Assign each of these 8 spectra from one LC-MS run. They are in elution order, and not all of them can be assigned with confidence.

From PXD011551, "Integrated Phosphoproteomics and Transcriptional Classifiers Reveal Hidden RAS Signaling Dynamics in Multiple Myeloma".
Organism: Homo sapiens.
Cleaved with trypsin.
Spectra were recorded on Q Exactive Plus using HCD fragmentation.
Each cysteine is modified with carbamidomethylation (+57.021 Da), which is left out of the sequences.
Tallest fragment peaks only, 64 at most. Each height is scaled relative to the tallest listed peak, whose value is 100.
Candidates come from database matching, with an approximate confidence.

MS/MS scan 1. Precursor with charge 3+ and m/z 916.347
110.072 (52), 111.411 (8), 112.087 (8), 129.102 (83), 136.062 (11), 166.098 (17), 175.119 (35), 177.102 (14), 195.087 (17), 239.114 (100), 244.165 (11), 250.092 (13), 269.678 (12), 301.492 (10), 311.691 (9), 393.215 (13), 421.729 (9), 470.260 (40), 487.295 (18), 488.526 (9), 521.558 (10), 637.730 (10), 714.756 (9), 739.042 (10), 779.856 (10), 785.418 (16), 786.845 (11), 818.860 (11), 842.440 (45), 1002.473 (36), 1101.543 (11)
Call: HTPN(+0.98)T(+79.97)S(+79.97)DNEGSDTEVCGPNSPSKR
P(correct): 0.30
Other candidates: HTPNT(+79.97)S(+79.97)DN(+0.98)EGSDTEVCGPNSPSKR, probability 0.30; HTPNTS(+79.97)DNEGS(+79.97)DTEVCGPNSPSKR at M+1, probability 0.10; another sequence or form, probability 0.30
Fragment annotation for the first candidate: y1 (175.119), y4 (487.295), y7 (785.418), y7++ (393.215), y8 (842.440), y8++ (421.729), y9 (1002.473), y10 (1101.543), b2 (239.114), y15-H2O++ (786.845), H immonium (110.072), R-NH3 immonium (112.087)

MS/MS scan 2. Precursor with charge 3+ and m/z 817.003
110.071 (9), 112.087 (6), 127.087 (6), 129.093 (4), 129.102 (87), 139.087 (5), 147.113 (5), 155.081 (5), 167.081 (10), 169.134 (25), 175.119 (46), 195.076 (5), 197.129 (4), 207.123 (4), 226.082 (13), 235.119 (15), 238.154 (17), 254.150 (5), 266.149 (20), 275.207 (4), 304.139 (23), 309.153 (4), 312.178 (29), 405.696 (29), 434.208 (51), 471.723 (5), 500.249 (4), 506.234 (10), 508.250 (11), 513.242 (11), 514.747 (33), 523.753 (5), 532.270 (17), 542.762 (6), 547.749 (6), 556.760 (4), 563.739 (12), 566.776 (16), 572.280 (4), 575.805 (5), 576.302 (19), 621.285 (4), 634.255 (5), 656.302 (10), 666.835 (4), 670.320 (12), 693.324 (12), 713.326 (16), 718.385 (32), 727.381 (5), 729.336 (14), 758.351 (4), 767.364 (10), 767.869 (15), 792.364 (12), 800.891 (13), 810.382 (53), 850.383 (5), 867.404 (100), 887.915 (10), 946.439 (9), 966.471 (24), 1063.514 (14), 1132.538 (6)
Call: SSS(+79.97)PHSSPGNTVS(+79.97)PVGPGSQEHR at M+1
P(correct): 0.50
Other candidates: SS(+79.97)SPHSSPGNTVS(+79.97)PVGPGSQEHR at M+1, probability 0.15; S(+79.97)SSPHSSPGNTVS(+79.97)PVGPGSQEHR at M+1, probability 0.15; SSSPHSS(+79.97)PGNTVS(+79.97)PVGPGSQEHR at M+1, probability 0.10
Too few site-determining ions to place the modification firmly.
Fragment annotation for the first candidate: y1 (175.119), y2 (312.178), y5 (656.302), y6 (713.326), y7 (810.382), y7++ (405.696), y8 (867.404), y8++ (434.208), y9 (966.471), y10 (1063.514), y10++ (532.270), y7-H2O (792.364), y8-NH3 (850.383), y10-NH3++ (523.753), y11-H3PO4 (1132.538), y11-H3PO4++ (566.776), y13-H3PO4++ (666.835), y16-H3PO4++ (800.891), y18-H3PO4++ (887.915), internal-PG-CO (127.087), internal-PG (155.081), internal-PV-CO (169.134), internal-PV (197.129), internal-PH-CO (207.123), internal-PH (235.119), internal-PVG (254.150), internal-PHSSP (506.234), H immonium (110.071), R-NH3 immonium (112.087)

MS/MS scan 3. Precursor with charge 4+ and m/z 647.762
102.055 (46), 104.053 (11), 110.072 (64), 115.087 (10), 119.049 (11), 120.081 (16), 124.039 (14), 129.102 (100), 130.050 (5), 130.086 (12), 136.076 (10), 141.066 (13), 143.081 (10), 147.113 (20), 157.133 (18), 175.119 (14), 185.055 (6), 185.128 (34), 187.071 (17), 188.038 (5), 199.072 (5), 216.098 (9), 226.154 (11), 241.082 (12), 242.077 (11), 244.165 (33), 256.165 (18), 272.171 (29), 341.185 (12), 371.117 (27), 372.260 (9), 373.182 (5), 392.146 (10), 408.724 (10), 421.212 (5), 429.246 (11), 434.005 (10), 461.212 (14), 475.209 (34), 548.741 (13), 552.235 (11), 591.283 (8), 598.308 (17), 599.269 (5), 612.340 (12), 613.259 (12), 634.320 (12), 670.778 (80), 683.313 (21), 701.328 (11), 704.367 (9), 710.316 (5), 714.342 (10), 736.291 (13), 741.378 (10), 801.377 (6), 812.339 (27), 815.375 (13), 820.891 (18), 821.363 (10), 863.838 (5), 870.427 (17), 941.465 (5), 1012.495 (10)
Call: GREGPGEEHFEDMAS(+79.97)DEDM(+15.99)KPK at M+1
P(correct): 0.98
Theoretical neutral mass: 2586.0040 Da
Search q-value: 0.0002
Fragment annotation: y1 (147.113), y2 (244.165), y3 (372.260), y5 (634.320), b7 (683.313), b8 (812.339), b9++ (475.209), b10++ (548.741), b11++ (613.259), b12++ (670.778), b13++ (736.291), y1-H2O (129.102), y1-NH3 (130.086), y2-H2O (226.154), y6-H2O++ (373.182), b16-H3PO4++ (863.838), internal-FED (392.146), E immonium (102.055), M immonium (104.053), H immonium (110.072), F immonium (120.081)

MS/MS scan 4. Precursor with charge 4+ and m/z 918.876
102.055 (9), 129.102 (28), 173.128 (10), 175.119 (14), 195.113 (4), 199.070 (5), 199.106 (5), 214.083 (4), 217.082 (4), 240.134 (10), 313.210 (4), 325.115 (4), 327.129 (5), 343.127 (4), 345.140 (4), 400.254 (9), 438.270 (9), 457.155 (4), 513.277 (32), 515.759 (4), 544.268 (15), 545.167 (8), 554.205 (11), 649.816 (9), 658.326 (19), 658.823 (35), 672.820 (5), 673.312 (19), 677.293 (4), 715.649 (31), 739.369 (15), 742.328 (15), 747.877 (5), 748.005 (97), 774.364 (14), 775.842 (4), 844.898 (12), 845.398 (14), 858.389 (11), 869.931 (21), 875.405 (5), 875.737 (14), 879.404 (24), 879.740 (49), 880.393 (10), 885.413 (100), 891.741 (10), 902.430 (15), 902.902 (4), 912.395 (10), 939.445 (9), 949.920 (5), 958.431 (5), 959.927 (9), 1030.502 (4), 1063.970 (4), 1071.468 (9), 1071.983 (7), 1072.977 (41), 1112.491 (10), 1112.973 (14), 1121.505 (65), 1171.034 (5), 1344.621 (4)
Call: GSS(+79.97)EQAESDNMDVPPEDDSKEGAGEQKTEHMTR at M+1
P(correct): 0.30
Other candidates: GSSEQAES(+79.97)DNMDVPPEDDSKEGAGEQKTEHMTR at M+1, probability 0.30; GS(+79.97)SEQAESDNMDVPPEDDSKEGAGEQKTEHMTR at M+1, probability 0.25
Too few site-determining ions to place the modification firmly.
Fragment annotation for the first candidate: y1 (175.119), y4 (544.268), y5 (673.312), y6 (774.364), y8 (1030.502), y8++ (515.759), y12 (1344.621), y12++ (672.820), y15++ (844.898), y16++ (902.430), y17++ (959.927), y19++ (1072.977), y19+++ (715.649), y20++ (1121.505), y20+++ (748.005), y21++ (1171.034), y7-NH3 (885.413), y19-H2O++ (1063.970), y20-H2O++ (1112.491), y20-NH3++ (1112.973), b3-H3PO4 (214.083), b4-H3PO4 (343.127), internal-PP (195.113), internal-ES-H2O (199.070), internal-ES (217.082), internal-PEDD (457.155), internal-PPEDD (554.205), E immonium (102.055), y15++ 13C (845.398)

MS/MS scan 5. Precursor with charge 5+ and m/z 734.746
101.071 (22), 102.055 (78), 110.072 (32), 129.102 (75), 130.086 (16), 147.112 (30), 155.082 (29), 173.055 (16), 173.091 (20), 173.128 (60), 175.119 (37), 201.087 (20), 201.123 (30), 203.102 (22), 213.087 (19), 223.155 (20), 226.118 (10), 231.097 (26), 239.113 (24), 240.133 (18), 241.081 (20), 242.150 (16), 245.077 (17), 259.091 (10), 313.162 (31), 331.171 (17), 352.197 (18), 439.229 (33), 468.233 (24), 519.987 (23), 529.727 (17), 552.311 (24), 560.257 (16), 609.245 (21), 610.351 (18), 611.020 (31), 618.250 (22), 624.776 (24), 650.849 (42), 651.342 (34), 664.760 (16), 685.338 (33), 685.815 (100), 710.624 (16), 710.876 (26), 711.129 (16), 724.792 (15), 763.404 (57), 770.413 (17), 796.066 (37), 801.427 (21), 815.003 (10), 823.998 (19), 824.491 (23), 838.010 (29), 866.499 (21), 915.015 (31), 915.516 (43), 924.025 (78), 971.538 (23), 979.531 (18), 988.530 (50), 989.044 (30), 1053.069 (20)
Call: EALQLRPTRKPLSLAGDEETECQSS(+79.97)PKHS(+79.97)SR at M+2
P(correct): 0.40
Other candidates: EALQLRPTRKPLSLAGDEETECQSS(+79.97)PKHSS(+79.97)R at M+2, probability 0.30; EALQLRPTRKPLSLAGDEETECQS(+79.97)SPKHS(+79.97)SR at M+2, probability 0.10; EALQLRPTRKPLSLAGDEETECQS(+79.97)SPKHSS(+79.97)R at M+2, probability 0.05; another sequence or form, probability 0.15
Too few site-determining ions to place the modification firmly.
Fragment annotation for the first candidate: y1 (175.119), b2 (201.087), b15++ (838.010), b17++ (924.025), b19++ (1053.069), y3-H3PO4 (331.171), y4-H3PO4 (468.233), y10-H3PO4++ (618.250), b17-H2O++ (915.015), b17-NH3++ (915.516), b18-H2O++ (979.531), a1 (102.055), a2 (173.091), internal-LAG (242.150), Q immonium (101.071), H immonium (110.072)

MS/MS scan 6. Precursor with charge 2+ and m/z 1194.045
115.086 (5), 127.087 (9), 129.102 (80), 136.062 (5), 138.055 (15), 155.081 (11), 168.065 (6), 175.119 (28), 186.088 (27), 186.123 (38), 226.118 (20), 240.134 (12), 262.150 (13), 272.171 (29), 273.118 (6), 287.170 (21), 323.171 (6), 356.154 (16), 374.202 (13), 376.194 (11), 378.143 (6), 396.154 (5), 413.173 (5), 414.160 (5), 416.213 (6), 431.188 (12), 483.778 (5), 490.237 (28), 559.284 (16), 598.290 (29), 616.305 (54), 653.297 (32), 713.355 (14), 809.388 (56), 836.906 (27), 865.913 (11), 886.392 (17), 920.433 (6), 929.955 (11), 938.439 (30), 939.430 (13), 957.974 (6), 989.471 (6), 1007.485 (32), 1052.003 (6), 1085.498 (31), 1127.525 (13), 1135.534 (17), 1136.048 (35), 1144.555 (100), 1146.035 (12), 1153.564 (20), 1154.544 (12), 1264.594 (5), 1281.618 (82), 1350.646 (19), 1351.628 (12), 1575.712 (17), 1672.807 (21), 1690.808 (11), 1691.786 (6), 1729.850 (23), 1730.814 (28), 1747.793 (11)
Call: GQSTGKGPPQS(+79.97)PVFEGVYNNSR at M+1
P(correct): 0.99
Theoretical neutral mass: 2385.0751 Da
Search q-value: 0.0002
Fragment annotation: y1 (175.119), y2 (262.150), y3 (376.194), y4 (490.237), y5 (653.297), y7 (809.388), y8 (938.439), y9 (1085.498), y11 (1281.618), b2 (186.088), b3 (273.118), b5 (431.188), b6 (559.284), b7 (616.305), b8 (713.355), y8-H2O (920.433), y11-NH3 (1264.594), y12-H3PO4 (1350.646), y15-H3PO4 (1672.807), y15-H3PO4++ (836.906), y16-H3PO4 (1729.850), y18-H3PO4++ (957.974), y20-H3PO4++ (1052.003), b4-H2O (356.154), b5-H2O (413.173), b5-NH3 (414.160), b7-H2O (598.290), b11-H3PO4 (1007.485), precursor-H3PO4++ (1144.555), internal-GP-CO (127.087), internal-GP (155.081), internal-GK (186.123), internal-PQ (226.118), internal-TGK (287.170), internal-PPQ (323.171), internal-STGK (374.202)

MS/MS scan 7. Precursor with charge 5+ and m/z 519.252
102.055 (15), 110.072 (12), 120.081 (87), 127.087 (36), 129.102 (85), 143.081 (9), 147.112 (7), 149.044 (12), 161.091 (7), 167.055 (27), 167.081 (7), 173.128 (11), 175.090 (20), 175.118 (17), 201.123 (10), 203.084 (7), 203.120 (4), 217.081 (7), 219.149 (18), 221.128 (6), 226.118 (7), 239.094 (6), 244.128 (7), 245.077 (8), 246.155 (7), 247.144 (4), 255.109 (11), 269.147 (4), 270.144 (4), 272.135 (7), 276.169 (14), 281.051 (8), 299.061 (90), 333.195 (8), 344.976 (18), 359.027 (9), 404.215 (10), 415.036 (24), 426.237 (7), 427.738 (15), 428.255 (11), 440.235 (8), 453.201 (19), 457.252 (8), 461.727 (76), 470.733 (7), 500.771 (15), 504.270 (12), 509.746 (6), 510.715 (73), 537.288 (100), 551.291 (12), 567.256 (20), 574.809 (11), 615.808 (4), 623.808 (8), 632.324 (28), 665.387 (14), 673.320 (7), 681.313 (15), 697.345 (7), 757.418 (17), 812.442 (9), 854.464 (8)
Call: DRPRS(+79.97)VNDLLDETSTFKPGHAR at M+1
P(correct): 0.99
Theoretical neutral mass: 2590.2289 Da
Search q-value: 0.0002
Fragment annotation: y1 (175.118), y2 (246.155), y4 (440.235), y5 (537.288), y5++ (269.147), y6 (665.387), y6++ (333.195), y7 (812.442), y8++ (457.252), y9++ (500.771), y10++ (551.291), y11++ (615.808), y12++ (673.320), b2 (272.135), b7++ (453.201), b8++ (510.715), b9++ (567.256), b11++ (681.313), b2-NH3 (255.109), b7-H3PO4++ (404.215), b8-H3PO4++ (461.727), b10-H3PO4++ (574.809), b11-H3PO4++ (632.324), internal-DE-CO (217.081), internal-DE (245.077), internal-FK (276.169), E immonium (102.055), H immonium (110.072), F immonium (120.081)

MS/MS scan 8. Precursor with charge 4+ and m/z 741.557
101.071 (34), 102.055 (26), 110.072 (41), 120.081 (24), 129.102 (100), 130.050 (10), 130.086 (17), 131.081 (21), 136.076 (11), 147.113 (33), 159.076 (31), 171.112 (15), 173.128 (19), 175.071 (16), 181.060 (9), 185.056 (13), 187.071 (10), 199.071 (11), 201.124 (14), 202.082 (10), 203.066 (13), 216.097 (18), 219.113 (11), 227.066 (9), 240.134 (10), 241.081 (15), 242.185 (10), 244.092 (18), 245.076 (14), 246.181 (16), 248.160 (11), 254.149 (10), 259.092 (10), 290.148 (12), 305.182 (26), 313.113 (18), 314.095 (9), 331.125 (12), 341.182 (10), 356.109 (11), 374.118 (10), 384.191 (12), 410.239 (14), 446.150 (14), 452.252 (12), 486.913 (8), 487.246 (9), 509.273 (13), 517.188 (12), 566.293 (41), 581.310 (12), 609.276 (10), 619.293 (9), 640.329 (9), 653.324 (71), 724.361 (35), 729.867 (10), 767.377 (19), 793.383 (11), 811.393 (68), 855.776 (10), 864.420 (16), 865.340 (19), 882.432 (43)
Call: DSQDASAEQS(+79.97)DHDDEVASLASASGGFGTK at M+1
P(correct): 0.50
Other candidates: DSQDAS(+79.97)AEQSDHDDEVASLASASGGFGTK at M+1, probability 0.35; DSQDASAEQSDHDDEVAS(+79.97)LASASGGFGTK at M+1, probability 0.10
Too few site-determining ions to place the modification firmly.
Fragment annotation for the first candidate: y1 (147.113), y2 (248.160), y3 (305.182), y4 (452.252), y5 (509.273), y6 (566.293), y7 (653.324), y8 (724.361), y9 (811.393), y10 (882.432), b2 (203.066), b3 (331.125), b4 (446.150), b5 (517.188), b15++ (855.776), y1-H2O (129.102), y1-NH3 (130.086), y9-H2O (793.383), y10-H2O (864.420), b2-H2O (185.056), b3-H2O (313.113), b3-NH3 (314.095), a2 (175.071), internal-AS-CO (131.081), internal-AS (159.076), internal-VA (171.112), internal-SL-CO (173.128), internal-DA (187.071), internal-SL (201.124), internal-SGG (202.082), internal-SQ (216.097), internal-DE-H2O (227.066), internal-QD (244.092), internal-DE (245.076), Q immonium (101.071), E immonium (102.055), H immonium (110.072), F immonium (120.081)